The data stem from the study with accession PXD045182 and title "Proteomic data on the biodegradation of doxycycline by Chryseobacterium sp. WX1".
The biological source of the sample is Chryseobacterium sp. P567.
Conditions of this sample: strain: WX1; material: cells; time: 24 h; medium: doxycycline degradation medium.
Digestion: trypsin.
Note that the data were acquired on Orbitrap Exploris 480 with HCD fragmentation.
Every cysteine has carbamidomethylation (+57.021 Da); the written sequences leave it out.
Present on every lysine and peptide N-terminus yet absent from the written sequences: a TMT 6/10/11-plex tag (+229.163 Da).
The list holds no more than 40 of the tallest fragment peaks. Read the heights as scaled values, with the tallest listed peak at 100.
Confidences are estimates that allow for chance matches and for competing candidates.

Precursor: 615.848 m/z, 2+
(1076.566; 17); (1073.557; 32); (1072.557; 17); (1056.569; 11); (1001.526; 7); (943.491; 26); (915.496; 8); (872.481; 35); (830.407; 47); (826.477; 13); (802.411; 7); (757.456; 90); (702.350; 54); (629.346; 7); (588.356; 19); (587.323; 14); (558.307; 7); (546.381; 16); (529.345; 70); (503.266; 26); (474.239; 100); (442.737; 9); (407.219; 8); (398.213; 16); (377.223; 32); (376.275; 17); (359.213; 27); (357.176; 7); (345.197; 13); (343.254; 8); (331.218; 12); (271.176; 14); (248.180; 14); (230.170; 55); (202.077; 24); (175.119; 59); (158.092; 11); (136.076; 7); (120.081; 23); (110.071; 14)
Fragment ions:
m/z 175.12: y1 +R
m/z 529.35: y4 +QIL
m/z 757.46: y6 +LD
m/z 872.48: y7 +N(deam)
m/z 359.21: b1 +E
m/z 474.24: b2 +N(deam)
m/z 587.32: b3 +L
m/z 702.35: b4 +D
m/z 830.41: b5 +Q
m/z 943.49: b6 +I
m/z 1056.57: b7 +L
m/z 158.09: y1-NH3
m/z 271.18: y2-NH3
m/z 331.22: a1
m/z 802.41: a5
m/z 915.50: a6
m/z 357.18: int. LDQ
m/z 230.17: intact tag
Rank 1: EN(deam)LDQILR
Confidence in the match: very strong, 99%
Mods: deamidation on N2
Elemental formula: C50[13C]4H92N13[15N]O18
Calculated mass: 1229.6819 Da
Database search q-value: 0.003
Measured neutral mass: 1229.681 Da